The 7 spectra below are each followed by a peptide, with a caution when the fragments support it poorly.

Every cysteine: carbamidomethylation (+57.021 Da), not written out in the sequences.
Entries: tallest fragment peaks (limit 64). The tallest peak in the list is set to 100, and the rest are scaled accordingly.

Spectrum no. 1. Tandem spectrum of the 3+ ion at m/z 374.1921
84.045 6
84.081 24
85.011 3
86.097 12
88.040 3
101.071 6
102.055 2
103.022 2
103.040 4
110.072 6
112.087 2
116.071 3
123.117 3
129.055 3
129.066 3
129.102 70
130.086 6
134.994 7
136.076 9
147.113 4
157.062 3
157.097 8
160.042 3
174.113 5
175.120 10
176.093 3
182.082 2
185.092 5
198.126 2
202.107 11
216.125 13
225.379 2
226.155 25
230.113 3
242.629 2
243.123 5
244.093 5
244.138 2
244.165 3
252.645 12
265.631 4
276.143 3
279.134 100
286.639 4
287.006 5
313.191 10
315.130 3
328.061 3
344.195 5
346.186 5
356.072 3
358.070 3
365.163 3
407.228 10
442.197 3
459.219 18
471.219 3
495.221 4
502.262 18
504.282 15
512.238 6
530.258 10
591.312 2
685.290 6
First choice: SKQDASPKPY
Assignment confidence: 99%
Mass error: -1.4 ppm
Explained peaks: 279.134 (y2), 84.081 (immonium K-17), 502.262 (a5), 459.219 (b4), 504.282 (y4), 252.645 (y4(2+)), 407.228 (y3), 530.258 (b5), 136.076 (immonium Y), 101.071 (immonium Q), 84.045 (immonium Q-17), 344.195 (b3), 265.631 (b5(2+)), 315.130 (internal QDA), 230.113 (b4(2+)), 442.197 (b4-17), 88.040 (immonium D), 182.082 (y1), 198.126 (b2-18), 591.312 (y5)

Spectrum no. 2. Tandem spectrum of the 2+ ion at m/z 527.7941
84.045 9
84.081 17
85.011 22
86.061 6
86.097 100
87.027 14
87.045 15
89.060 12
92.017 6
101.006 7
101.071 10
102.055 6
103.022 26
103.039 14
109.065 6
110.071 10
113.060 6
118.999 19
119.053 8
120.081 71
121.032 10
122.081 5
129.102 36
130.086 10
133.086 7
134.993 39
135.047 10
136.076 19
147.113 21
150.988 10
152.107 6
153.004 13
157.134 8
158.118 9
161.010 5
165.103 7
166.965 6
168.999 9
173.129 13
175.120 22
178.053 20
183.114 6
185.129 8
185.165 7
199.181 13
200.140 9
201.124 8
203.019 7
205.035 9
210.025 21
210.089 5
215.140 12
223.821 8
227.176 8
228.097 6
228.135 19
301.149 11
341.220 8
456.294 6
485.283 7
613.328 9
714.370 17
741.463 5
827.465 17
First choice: (carb)-AILTGHPFR
Assignment confidence: 25%
Other contenders: something else, 75%
Explained peaks: 86.097 (immonium L/I), 120.081 (immonium F), 175.120 (y1), 228.135 (b2), 827.465 (y7), 714.370 (y6), 110.071 (immonium H), 200.140 (a2), 613.328 (y5), 341.220 (b3)

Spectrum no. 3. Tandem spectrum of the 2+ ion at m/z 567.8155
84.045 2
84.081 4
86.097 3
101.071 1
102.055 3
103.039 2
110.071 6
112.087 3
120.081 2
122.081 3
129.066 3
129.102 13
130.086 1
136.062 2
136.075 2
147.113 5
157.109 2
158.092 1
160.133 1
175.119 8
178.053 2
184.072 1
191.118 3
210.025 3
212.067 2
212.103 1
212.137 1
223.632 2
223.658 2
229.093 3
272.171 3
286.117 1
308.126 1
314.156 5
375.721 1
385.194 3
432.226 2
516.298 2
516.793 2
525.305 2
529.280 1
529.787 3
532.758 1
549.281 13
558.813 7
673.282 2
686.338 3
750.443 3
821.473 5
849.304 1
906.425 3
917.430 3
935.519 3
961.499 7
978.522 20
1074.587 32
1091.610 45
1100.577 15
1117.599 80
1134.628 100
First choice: (carb)-NRAPPQRPR
Assignment confidence: 30%
Other contenders: something else, 70%
Explained peaks: 1134.628 (p), 175.119 (y1), 558.813 (p-18(2+)), 314.156 (b2), 821.473 (y7), 385.194 (b3), 750.443 (y6), 112.087 (immonium R-17), 272.171 (y2), 84.045 (immonium Q-17), 157.109 (y1-18), 101.071 (immonium Q), 158.092 (y1-17), 375.721 (y6(2+))

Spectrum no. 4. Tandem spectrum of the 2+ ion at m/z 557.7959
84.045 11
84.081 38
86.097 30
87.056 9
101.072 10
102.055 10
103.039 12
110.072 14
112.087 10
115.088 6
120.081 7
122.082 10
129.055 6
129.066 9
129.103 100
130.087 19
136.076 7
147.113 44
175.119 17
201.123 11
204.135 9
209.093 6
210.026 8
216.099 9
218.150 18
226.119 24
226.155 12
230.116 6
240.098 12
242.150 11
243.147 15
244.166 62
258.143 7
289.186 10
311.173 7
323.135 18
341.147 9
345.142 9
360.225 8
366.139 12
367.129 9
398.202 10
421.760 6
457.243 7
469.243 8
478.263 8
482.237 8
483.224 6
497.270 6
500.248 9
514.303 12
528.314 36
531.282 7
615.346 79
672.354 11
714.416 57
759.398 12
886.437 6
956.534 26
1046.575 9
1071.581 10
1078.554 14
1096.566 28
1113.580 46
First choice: (carb)-DNKVSPAAAAK
Assignment confidence: 90%
Mass error: -0.5 ppm
Explained peaks: 129.103 (y1-18), 615.346 (y7), 714.416 (y8), 147.113 (y1), 84.081 (immonium K-17), 528.314 (y6), 130.087 (y1-17), 218.150 (y2), 201.123 (y2-17), 289.186 (y3), 500.248 (b4), 87.056 (immonium N), 360.225 (y4), 482.237 (b4-18), 311.173 (internal PAAA), 421.760 (y9(2+)), 483.224 (b4-17)

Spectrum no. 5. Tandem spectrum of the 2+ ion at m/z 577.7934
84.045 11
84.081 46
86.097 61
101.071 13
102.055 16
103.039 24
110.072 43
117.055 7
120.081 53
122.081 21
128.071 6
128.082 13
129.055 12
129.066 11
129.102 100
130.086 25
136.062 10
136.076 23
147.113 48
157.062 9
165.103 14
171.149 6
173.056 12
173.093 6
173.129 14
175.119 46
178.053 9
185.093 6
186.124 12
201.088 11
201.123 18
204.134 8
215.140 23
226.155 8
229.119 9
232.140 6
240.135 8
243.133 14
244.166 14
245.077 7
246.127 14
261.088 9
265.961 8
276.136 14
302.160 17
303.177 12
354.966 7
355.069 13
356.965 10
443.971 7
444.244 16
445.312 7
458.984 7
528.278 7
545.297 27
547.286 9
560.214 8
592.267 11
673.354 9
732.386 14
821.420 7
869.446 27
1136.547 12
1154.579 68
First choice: (carb)-ELHGDDIGKK
Assignment confidence: 70%
Other contenders: something else, 30%
Explained peaks: 129.102 (y1-18), 1154.579 (p), 86.097 (immonium L/I), 147.113 (y1), 84.081 (immonium K-17), 110.072 (immonium H), 869.446 (y8), 130.086 (y1-17), 102.055 (immonium E), 732.386 (y7), 173.056 (b1), 84.045 (immonium E-18), 445.312 (y4)

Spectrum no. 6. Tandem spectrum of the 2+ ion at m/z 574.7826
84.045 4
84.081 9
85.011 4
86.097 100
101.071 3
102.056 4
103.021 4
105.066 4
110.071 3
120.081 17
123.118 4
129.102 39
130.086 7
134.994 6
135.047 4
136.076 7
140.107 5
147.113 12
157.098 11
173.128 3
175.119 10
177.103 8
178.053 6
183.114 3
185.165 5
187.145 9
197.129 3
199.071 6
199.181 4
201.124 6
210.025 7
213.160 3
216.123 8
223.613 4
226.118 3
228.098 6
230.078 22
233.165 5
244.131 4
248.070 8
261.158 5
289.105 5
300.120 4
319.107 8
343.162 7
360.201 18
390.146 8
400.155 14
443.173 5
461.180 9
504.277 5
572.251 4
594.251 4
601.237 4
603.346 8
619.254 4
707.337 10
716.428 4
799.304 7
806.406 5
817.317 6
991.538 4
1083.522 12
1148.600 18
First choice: DNLVIDW(diox)NK
Assignment confidence: 90%
Mass error: -0.3 ppm
Explained peaks: 86.097 (immonium L/I), 129.102 (y1-18), 230.078 (b2), 147.113 (y1), 707.337 (y5), 84.081 (immonium K-17), 130.086 (y1-17), 343.162 (b3), 806.406 (y6), 261.158 (y2), 594.251 (y4), 244.131 (y2-17)

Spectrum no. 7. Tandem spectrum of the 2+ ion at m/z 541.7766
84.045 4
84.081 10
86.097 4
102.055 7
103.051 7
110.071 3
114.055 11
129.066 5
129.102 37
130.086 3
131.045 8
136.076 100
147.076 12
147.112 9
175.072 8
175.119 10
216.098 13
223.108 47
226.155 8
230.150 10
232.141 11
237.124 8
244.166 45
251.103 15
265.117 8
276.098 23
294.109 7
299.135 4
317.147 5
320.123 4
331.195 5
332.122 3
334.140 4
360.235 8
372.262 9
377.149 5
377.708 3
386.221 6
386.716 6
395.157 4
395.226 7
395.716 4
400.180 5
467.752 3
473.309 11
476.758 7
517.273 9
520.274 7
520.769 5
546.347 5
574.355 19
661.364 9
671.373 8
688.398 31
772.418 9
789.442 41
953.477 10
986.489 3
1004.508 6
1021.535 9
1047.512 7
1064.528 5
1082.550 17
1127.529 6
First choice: (carb)-SYTNTTKPK
Assignment confidence: 90%
Mass error: -1.6 ppm
Explained peaks: 136.076 (immonium Y), 244.166 (y2), 789.442 (y7), 129.102 (y1-18), 688.398 (y6), 276.098 (b2-18), 574.355 (y5), 1082.550 (p), 216.098 (internal TN), 473.309 (y4), 84.081 (immonium K-17), 230.150 (internal TK), 147.112 (y1), 372.262 (y3), 772.418 (y7-17), 265.117 (internal YT), 226.155 (y2-18), 131.045 (b1), 237.124 (internal YT-28), 671.373 (y6-17), 294.109 (b2), 476.758 (y8(2+)), 395.226 (y7(2+)), 103.051 (a1), 386.221 (y7-18(2+)), 386.716 (y7-17(2+)), 317.147 (internal TNT), 377.149 (b3-18), 331.195 (internal TTK), 299.135 (internal TNT-18), 395.157 (b3), 130.086 (y1-17), 467.752 (y8-18(2+))

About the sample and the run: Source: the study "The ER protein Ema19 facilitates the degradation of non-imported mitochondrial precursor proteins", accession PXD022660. Organisms in this study: Chlamydomonas reinhardtii and Saccharomyces cerevisiae. The digesting enzyme was trypsin. Measured on Q Exactive HF. Peaks come from MaxQuant's processed lists, in which most multiply charged fragments are given as 1+.